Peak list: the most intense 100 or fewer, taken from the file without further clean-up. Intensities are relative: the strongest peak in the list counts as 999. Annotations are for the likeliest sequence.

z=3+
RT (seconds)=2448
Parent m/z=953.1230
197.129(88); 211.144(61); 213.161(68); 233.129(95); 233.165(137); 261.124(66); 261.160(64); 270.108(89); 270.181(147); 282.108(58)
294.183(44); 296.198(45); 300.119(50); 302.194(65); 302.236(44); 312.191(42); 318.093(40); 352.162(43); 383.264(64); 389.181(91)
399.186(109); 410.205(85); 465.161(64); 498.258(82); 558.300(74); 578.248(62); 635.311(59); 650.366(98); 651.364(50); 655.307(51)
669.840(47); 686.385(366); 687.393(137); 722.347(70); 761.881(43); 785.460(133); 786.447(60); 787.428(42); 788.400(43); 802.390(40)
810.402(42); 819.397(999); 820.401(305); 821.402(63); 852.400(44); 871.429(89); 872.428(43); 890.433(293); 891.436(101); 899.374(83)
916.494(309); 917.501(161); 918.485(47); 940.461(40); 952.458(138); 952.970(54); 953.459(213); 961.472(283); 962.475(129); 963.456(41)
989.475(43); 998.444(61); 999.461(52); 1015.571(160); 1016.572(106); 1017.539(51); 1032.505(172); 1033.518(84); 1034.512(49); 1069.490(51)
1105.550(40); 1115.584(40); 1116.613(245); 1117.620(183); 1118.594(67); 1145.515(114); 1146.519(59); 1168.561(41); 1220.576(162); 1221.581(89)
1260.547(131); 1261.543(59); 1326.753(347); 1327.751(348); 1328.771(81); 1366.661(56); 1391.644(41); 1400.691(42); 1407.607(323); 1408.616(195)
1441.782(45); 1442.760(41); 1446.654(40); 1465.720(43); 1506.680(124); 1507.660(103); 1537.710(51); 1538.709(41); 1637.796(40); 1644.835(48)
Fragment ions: y7 (635.311); y8 +S (722.347); y9 +P (819.397); y9++ (410.205); y10 +A (890.433); y11 +A (961.472); y12 +A (1032.505); y14 +GM (1220.576); b15 (1537.710); y17-NH3 (1506.680); y29-NH3++ (1391.644); b4-H2O (352.162); b16-NH3++ (810.402); internal PTVEA (498.258); y9 isotope (820.401); y9 2nd isotope (821.402); y10 isotope (891.436); y11 isotope (962.475); y14 isotope (1221.581); b15 isotope (1538.709)
First choice: GNPTVEAEVHLEGGFVGMAAAPSGASTGSR picked at isotope +1, possible or GN[+0.9840]PTVEAEVHLEGGFVGMAAAPSGASTGSR, unlikely
Either deamidation, or the instrument picked a heavier isotope.
Precursor neutral mass: 2856.347 Da (M+1 peak)

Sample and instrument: Proteolysis was carried out with trypsin. Fragment spectra were generated by HCD and measured on Q Exactive HF.